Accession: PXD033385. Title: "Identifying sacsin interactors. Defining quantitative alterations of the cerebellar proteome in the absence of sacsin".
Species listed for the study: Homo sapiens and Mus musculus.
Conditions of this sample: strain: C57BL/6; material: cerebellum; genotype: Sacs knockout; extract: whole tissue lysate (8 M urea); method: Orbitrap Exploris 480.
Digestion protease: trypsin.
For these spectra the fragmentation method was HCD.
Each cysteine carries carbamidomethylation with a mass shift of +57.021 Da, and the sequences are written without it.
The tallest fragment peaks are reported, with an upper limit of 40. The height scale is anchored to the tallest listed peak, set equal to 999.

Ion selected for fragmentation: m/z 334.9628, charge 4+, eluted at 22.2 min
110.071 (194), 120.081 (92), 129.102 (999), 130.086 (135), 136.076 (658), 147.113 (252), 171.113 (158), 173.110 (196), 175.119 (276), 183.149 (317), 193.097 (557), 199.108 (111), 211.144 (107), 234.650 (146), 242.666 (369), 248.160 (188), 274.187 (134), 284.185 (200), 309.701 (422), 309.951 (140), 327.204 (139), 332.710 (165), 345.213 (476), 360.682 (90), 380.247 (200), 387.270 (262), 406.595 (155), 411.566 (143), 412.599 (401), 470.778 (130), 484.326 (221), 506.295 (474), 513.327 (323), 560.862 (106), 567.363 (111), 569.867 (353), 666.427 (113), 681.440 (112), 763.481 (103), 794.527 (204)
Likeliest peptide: TPLTRVPVKPTK - 0.99
Molecular formula: C61H109N17O16 | Precursor mass error: -1.3 ppm | Intensity explained: 47% | Backbone bonds with an ion: 6 of 11 | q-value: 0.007 | Taxon: Mus musculus | Precursor neutral mass: 1335.822 Da
Labelled peaks:
- 147.113: y1
- 248.160: y2
- 345.213: y3
- 173.110: y3^2
- 513.327: y9^2
- 569.867: y10^2
- 380.247: y10^3
- 412.599: y11^3
- 309.701: y11^4
- 199.108: b2
- 129.102: y1-18
- 130.086: y1-17
- 327.204: y3-18
- 560.862: y10-18^2
- 171.113: a2
- 567.363: internal PLTRV
- 309.951: y11^4 13C